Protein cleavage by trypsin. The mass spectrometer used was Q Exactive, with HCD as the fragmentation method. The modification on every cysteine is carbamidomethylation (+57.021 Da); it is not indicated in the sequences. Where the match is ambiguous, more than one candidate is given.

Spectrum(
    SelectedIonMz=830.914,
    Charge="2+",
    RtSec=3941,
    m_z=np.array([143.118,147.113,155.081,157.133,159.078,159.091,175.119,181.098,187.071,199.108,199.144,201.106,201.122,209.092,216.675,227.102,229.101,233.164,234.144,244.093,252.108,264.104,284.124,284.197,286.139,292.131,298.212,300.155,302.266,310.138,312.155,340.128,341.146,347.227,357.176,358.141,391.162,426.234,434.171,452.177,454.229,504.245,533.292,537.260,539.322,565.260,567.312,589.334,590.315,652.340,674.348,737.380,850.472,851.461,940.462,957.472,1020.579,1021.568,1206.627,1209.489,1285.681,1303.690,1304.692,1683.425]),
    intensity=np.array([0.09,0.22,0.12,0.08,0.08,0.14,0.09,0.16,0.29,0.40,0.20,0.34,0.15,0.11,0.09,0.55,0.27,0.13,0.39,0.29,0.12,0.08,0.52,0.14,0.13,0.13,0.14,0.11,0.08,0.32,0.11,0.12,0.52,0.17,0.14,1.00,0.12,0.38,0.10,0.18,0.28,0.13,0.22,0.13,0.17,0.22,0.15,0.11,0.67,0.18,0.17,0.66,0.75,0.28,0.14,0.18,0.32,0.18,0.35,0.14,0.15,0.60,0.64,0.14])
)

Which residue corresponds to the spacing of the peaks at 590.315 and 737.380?
The distance between the peaks is 147.065, which fits the residue mass of phenylalanine (F), 147.068.

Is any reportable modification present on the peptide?
No.

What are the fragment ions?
{"y1": 147.11, "y2": 234.14, "y3": 347.23, "y5": 533.29, "y6": 590.32, "y7": 737.38, "y8": 850.47, "y10": 1020.58, "y12": 1206.63, "y13": 1303.69, "y13^2+": 652.34, "b2": 229.10, "b3": 358.14, "y13-H2O": 1285.68, "b3-H2O": 340.13, "a2": 201.11, "int(PG)": 155.08, "int(GE-CO)": 159.08, "int(GE)": 187.07, "int(PE-CO)": 199.11, "int(LS)": 201.12, "int(PE-H2O)": 209.09, "int(PE)": 227.10, "int(GEG)": 244.09, "int(EPG)": 284.12, "int(GIL)": 284.20, "int(EGI)": 300.16, "int(PGEG)": 341.15, "int(GEGI)": 357.18, "int(FGGE)": 391.16, "int(PGEGI)": 454.23, "int(PGEGIL)": 567.31, "y13 iso1": 1304.69}

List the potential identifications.
MPEPGEGILFGGELSK
Estimated confidence: 99%

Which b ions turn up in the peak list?
b2 and b3.

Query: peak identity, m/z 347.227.
m/z 347.227 is labelled y3, which refers to the last 3 residues (LSK), charge 1+.

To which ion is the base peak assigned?
The ion observed at m/z 358.141 is b3. It represents the first 3 residues (MPE), charge 1+.